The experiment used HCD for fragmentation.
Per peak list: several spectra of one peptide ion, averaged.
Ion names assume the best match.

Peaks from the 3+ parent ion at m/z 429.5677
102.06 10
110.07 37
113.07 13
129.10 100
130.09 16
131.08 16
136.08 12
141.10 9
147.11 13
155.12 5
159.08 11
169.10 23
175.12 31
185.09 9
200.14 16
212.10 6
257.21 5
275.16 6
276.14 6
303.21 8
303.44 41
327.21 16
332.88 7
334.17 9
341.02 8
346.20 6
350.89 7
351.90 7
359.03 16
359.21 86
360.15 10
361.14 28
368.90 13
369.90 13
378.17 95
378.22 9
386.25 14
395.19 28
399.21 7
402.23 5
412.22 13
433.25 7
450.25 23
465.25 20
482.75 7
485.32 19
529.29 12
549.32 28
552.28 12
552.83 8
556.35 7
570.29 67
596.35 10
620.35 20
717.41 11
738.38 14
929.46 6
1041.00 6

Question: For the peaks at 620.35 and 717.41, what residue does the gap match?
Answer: The gap equals 97.06 and corresponds to proline (P), which has a residue mass of 97.05.

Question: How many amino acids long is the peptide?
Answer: It contains 12 residues.

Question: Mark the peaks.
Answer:
y1 +R	175.12
y2 +K	303.21
y3 +M[+15.9949]	450.25
y4 +V	549.32
y4^2+	275.16
y5 +A	620.35
y6 +P	717.41
y6^2+	359.21
y8^2+ +PD	465.25
y9^2+ +K	529.29
b2 +GT	159.08
b6	570.29
b7^2+ +P	334.17
b8 +A	738.38
y3-CH4SO	386.25
y4-CH4SO	485.32
y5-CH4SO	556.35
y6-CH4SO^2+	327.21
y8-CH4SO^2+	433.25
b3-H2O	212.10
b6-H2O	552.28
a2	131.08
int(AKPD)	412.22

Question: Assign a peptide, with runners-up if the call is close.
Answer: GTAKPDPAVM[+15.9949]KR
Probability correct: 0.99

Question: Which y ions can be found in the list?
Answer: y1, y2, y3, y4, y5, y6, y8 and y9.

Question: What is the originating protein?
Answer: Multidrug resistance protein MdtK (mdtK, P37340), residues 226 to 237.

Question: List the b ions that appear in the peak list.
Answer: b2, b6, b7 and b8.

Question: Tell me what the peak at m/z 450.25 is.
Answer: What appears at m/z 450.25 is y3, namely the last 3 residues (MKR), charge 1+.